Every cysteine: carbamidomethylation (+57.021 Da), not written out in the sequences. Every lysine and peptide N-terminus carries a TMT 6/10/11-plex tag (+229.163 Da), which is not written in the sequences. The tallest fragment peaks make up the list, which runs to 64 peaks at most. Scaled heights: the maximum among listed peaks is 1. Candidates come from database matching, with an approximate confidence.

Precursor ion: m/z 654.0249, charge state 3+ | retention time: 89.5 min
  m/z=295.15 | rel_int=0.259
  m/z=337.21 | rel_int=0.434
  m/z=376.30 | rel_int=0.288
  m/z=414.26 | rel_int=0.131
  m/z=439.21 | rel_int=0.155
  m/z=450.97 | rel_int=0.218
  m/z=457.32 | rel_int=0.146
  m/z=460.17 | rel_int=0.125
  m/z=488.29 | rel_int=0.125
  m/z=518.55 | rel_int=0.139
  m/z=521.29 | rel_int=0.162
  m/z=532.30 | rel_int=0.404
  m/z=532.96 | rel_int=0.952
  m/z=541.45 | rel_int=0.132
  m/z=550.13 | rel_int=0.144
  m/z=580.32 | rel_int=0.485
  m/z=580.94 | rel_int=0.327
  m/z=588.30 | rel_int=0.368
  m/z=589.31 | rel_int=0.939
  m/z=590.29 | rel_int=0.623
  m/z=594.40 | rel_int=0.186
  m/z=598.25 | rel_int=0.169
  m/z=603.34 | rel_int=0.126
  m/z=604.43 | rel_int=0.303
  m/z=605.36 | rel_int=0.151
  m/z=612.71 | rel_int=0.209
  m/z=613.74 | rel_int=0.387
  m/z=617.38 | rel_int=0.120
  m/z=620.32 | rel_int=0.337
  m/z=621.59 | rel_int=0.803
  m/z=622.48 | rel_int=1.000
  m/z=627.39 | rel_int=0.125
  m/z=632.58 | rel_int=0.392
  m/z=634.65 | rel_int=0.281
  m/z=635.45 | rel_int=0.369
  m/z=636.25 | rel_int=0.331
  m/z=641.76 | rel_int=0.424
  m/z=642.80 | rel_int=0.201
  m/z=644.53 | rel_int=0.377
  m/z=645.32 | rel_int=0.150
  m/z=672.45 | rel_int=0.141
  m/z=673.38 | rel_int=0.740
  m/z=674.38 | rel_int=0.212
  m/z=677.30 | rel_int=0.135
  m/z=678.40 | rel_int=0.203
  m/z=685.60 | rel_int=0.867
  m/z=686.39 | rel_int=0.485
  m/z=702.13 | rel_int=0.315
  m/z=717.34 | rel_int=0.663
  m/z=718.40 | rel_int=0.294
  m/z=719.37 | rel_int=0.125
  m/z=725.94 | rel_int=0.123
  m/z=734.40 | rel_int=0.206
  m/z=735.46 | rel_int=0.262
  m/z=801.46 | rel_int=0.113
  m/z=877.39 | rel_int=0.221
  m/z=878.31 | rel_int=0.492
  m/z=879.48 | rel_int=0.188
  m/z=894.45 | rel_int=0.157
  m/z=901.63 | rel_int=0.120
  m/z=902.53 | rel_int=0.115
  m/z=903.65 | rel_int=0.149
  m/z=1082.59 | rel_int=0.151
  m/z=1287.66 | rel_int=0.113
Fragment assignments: y(1) +K at 376.30, y(4) +PEA at 673.38, y(4)^2 at 337.21, y(5) +Q at 801.46, y(9)^2 at 622.48, b(2) +VM at 460.17, b(3) +E at 589.31, b(4) +Q at 717.34, b(8)^2 at 580.32, b(9) +Q at 1287.66, b(9)^2 at 644.53, b(9)-18^2 at 635.45, y(4) 13C at 674.38, b(4) 13C at 718.40
Interpretation: VMEQQSNLQPEAK
Estimated probability: 99%
Monoisotopic mass: 1959.0501 Da
Mass error: +1.4 ppm
Cleavages seen: 6 of 12
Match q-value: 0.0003
Source protein: MAX gene-associated protein (MGA, Q8IWI9)
Location: 2147-2159
Precursor neutral mass: 1959.053 Da
Residues whose order the peaks leave open: V1-M2, Q5-L8, P10-A12

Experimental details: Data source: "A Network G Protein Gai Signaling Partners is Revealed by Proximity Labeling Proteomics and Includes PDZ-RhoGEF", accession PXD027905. Source species: Homo sapiens. Digestion: trypsin. Instrument = Orbitrap Fusion; fragmentation = CID. Low-resolution MS/MS; allow 0.5 m/z on fragment masses.